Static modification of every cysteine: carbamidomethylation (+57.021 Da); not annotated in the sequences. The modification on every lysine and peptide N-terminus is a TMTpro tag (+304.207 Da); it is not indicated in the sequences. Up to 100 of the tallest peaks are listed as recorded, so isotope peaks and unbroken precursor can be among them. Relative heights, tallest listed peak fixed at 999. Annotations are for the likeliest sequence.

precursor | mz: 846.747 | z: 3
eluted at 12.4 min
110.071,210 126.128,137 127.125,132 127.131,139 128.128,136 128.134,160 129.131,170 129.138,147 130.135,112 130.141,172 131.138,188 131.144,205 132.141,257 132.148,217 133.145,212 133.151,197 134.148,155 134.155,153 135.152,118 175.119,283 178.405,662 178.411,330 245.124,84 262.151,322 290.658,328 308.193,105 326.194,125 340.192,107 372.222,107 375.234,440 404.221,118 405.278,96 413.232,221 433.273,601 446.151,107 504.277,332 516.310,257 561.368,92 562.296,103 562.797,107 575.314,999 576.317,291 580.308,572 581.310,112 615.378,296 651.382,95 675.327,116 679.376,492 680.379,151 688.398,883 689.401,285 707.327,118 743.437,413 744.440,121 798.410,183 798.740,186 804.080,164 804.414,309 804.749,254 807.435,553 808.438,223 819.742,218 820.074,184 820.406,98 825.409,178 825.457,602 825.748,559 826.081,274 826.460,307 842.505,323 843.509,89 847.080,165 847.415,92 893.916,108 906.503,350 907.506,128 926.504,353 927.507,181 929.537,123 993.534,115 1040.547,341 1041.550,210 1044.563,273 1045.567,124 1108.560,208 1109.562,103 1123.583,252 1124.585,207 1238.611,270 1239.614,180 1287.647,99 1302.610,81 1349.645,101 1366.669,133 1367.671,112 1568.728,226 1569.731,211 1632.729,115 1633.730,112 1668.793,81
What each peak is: 175.119 (y1 +R) | 262.151 (y2 +S) | 375.234 (y3 +I) | 504.277 (y4 +E) | 575.314 (y5 +A) | 688.398 (y6 +L) | 825.457 (y7 +H) | 413.232 (y7^2) | 926.504 (y8 +T) | 1040.547 (y9 +N) | 1302.610 (y11 +DM[Oxidation]) | 1632.729 (y14 +SDQ) | 433.273 (b1 +Q) | 580.308 (b2 +M[Oxidation]) | 679.376 (b3 +V) | 807.435 (b4 +Q) | 906.503 (b5 +V) | 993.534 (b6 +S) | 1108.560 (b7 +D) | 245.124 (y2-17) | 1123.583 (y10-64) | 1238.611 (y11-64) | 1366.669 (y12-64) | 707.327 (y12-17^2) | 1568.728 (y14-64) | 516.310 (b2-64) | 562.296 (b2-18) | 615.378 (b3-64) | 743.437 (b4-64) | 842.505 (b5-64) | 929.537 (b6-64) | 1044.563 (b7-64) | 1287.647 (b9-64) | 405.278 (a1) | 651.382 (a3) | 825.409 (precursor-64^3) | 446.151 (int. SDQD) | 110.071 (H immonium) | 126.128 (reporter) | 127.125 (reporter) | 127.131 (reporter) | 128.128 (reporter) | 128.134 (reporter) | 129.131 (reporter) | 129.138 (reporter) | 130.135 (reporter) | 130.141 (reporter) | 131.138 (reporter) | 131.144 (reporter) | 132.141 (reporter) | 132.148 (reporter) | 133.145 (reporter) | 133.151 (reporter) | 134.148 (reporter) | 134.155 (reporter) | 135.152 (reporter) | 576.317 (y5 13C) | 581.310 (b2 13C) | 680.379 (b3 13C) | 689.401 (y6 13C) | 744.440 (b4-64 13C) | 808.438 (b4 13C) | 826.460 (y7 13C) | 843.509 (b5-64 13C) | 907.506 (b5 13C) | 927.507 (y8 13C) | 1041.550 (y9 13C) | 1045.567 (b7-64 13C) | 1109.562 (b7 13C) | 1124.585 (y10-64 13C) | 1239.614 (y11-64 13C) | 1367.671 (y12-64 13C) | 1569.731 (y14-64 13C) | 1633.730 (y14 13C)
Match: QM[Oxidation]VQVSDQDM[Oxidation]NTHLAEISR (prob. 99%)
Mods: oxidation on M2 and oxidation on M10
Molecular formula: C97[13C]7H173N29[15N]2O38S2
Calculated monoisotopic mass: 2537.2175 Da
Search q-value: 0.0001
Source protein: Plexin-B2 (PLXNB2, O15031)
Protein's organism: Homo sapiens
Neutral mass: 2537.219 Da
Order not fixed by the main ion series: D9-M10

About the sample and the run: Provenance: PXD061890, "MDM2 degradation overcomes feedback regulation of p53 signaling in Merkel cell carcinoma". The sample was sourced from Homo sapiens. Digestion was done with trypsin. Fragmentation by HCD; spectra measured on Orbitrap Fusion Lumos.